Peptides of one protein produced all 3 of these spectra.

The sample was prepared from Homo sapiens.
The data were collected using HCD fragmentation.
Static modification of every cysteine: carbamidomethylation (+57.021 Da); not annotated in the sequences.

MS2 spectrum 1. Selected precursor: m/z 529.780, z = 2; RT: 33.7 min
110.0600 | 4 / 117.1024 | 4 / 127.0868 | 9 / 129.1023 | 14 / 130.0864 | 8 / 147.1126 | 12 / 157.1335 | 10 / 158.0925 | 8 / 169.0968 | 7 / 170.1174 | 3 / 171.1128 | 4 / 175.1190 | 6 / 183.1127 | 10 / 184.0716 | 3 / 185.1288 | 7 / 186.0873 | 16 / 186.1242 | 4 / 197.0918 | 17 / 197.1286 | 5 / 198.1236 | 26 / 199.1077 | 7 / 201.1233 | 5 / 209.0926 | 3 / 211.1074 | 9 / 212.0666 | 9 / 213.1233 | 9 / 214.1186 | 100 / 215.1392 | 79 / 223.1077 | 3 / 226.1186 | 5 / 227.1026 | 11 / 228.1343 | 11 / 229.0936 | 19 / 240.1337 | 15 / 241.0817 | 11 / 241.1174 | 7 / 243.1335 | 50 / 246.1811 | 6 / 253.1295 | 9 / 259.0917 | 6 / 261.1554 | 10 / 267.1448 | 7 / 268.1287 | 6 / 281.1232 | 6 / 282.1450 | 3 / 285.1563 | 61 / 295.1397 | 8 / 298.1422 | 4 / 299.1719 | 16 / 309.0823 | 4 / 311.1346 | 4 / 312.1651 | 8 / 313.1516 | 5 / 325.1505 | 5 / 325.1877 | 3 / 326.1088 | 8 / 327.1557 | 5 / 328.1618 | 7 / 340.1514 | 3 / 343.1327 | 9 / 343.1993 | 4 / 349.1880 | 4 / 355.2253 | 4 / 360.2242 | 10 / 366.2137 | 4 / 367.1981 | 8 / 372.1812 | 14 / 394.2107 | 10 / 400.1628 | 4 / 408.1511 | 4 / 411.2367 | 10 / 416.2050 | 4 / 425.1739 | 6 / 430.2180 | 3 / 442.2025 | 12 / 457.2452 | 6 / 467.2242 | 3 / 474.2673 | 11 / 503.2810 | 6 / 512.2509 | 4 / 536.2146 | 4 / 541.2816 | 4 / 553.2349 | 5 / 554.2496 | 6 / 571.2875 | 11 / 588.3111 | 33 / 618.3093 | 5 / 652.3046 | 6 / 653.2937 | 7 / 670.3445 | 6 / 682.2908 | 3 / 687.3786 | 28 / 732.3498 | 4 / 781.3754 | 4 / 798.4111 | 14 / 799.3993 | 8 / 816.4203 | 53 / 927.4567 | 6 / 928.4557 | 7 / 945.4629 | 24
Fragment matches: 147.1126 y1 | 246.1811 y2 | 360.2242 y3 | 474.2673 y4 | 588.3111 y5 | 687.3786 y6 | 816.4203 y7 | 945.4629 y8 | 243.1335 b2 | 129.1023 y1-H2O | 130.0864 y1-NH3 | 343.1993 y3-NH3 | 457.2452 y4-NH3 | 571.2875 y5-NH3 | 798.4111 y7-H2O | 799.3993 y7-NH3 | 927.4567 y8-H2O | 215.1392 a2 | 328.1618 VNN internal | 442.2025 VNNN internal | 928.4557 y8-H2O 13C
Suggested sequence: IEEVNNNVK
Confidence: 99%

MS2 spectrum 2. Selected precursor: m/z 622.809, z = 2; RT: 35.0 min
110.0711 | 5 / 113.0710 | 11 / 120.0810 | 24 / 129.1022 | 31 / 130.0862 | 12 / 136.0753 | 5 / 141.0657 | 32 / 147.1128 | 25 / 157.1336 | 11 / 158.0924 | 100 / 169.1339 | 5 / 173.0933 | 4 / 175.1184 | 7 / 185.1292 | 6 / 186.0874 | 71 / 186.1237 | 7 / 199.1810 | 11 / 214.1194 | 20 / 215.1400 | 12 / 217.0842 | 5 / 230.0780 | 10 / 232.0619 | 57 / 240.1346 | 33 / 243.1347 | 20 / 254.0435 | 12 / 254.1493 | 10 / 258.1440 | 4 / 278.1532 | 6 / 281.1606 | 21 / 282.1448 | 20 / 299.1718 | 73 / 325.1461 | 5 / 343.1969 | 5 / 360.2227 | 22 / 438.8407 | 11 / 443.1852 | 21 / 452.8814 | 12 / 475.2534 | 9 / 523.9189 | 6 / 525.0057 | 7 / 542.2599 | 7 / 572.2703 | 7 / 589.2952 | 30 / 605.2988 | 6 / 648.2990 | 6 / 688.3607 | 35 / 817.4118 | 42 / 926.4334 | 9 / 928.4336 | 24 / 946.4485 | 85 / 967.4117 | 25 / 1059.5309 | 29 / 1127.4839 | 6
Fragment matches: 147.1128 y1 | 360.2227 y3 | 475.2534 y4 | 589.2952 y5 | 688.3607 y6 | 817.4118 y7 | 946.4485 y8 | 1059.5309 y9 | 186.0874 b2 | 299.1718 b3 | 129.1022 y1-H2O | 130.0862 y1-NH3 | 343.1969 y3-NH3 | 572.2703 y5-NH3 | 928.4336 y8-H2O | 281.1606 b3-H2O | 282.1448 b3-NH3 | 158.0924 a2 | 157.1336 AI-CO internal | 185.1292 AI internal | 186.1237 VN-CO internal | 214.1194 VN internal | 215.1400 IE-CO internal | 230.0780 NN(+0.98) internal | 243.1347 IE internal | 443.1852 VNN(+0.98)N internal
Suggested sequence: NAIEEVNN(+0.98)NVK
Confidence: 95%

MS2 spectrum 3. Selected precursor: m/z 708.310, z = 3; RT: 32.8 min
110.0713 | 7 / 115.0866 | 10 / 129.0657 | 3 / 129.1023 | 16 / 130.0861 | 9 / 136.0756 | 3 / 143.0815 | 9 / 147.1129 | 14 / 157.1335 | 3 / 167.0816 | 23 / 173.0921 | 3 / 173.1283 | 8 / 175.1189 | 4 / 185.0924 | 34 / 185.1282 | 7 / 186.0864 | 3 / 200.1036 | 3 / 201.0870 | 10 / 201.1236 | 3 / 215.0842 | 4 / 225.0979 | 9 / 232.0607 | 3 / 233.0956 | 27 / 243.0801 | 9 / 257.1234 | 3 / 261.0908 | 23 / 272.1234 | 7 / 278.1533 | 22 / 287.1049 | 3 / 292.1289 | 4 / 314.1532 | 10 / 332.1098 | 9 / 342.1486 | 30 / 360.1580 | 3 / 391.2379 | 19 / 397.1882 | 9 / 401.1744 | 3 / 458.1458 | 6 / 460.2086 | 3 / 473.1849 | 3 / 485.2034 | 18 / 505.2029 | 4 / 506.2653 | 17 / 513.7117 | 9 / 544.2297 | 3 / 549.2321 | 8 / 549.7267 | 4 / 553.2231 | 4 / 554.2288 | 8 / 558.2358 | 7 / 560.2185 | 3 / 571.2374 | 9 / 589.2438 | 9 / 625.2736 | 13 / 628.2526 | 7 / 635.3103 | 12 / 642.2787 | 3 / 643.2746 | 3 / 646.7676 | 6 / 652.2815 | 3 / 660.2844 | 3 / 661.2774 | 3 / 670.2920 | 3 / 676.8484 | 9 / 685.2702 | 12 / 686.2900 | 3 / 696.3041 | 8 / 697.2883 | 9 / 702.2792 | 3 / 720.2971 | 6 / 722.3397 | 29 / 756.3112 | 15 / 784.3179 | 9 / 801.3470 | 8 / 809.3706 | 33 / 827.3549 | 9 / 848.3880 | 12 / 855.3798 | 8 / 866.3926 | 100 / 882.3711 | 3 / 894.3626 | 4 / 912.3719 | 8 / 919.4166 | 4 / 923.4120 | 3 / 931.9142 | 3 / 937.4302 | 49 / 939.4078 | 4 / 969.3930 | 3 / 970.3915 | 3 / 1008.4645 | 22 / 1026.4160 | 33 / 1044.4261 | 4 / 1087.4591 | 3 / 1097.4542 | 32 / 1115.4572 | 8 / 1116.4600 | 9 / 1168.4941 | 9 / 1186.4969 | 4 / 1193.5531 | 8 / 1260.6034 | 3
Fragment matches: 147.1129 y1 | 278.1533 y2 | 391.2379 y3 | 506.2653 y4 | 635.3103 y5 | 722.3397 y6 | 809.3706 y7 | 866.3926 y8 | 937.4302 y9 | 1008.4645 y10 | 1193.5531 y13 | 931.9142 y19++ | 261.0908 b2 | 360.1580 b3 | 1044.4261 b10 | 1115.4572 b11 | 558.2358 b11++ | 1186.4969 b12 | 129.1023 y1-H2O | 130.0861 y1-NH3 | 848.3880 y8-H2O | 919.4166 y9-H2O | 460.2086 y9-H2O++ | 696.3041 y15-NH3++ | 923.4120 y19-NH3++ | 243.0801 b2-H2O | 342.1486 b3-H2O | 473.1849 b4-H2O | 560.2185 b5-H2O | 784.3179 b7-H2O | 912.3719 b8-H2O | 969.3930 b9-H2O | 485.2034 b9-H2O++ | 1026.4160 b10-H2O | 513.7117 b10-H2O++ | 1097.4542 b11-H2O | 549.2321 b11-H2O++ | 549.7267 b11-NH3++ | 1168.4941 b12-H2O | 233.0956 a2 | 1087.4591 a11 | 115.0866 AA-CO internal | 129.0657 GA internal | 143.0815 AA internal | 186.0864 QG internal | 200.1036 GAA internal | 225.0979 SH internal | 257.1234 GGAA internal | 332.1098 SED internal | 110.0713 imm H | 970.3915 b9-H2O 13C | 1116.4600 b11 13C
Suggested sequence: EMVMSHSQGGAAAGSSEDLMK
Confidence: 99%

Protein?
ADP-ribosylation factor-binding protein GGA1 (GGA1, Q9UJY5).

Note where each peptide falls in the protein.
NAIEEVNNNVK (216-226), IEEVNNNVK (218-226), EMVMSHSQGGAAAGSSEDLMK (230-250).

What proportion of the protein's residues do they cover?
The protein has 639 residues and they cover 32 of them (5%).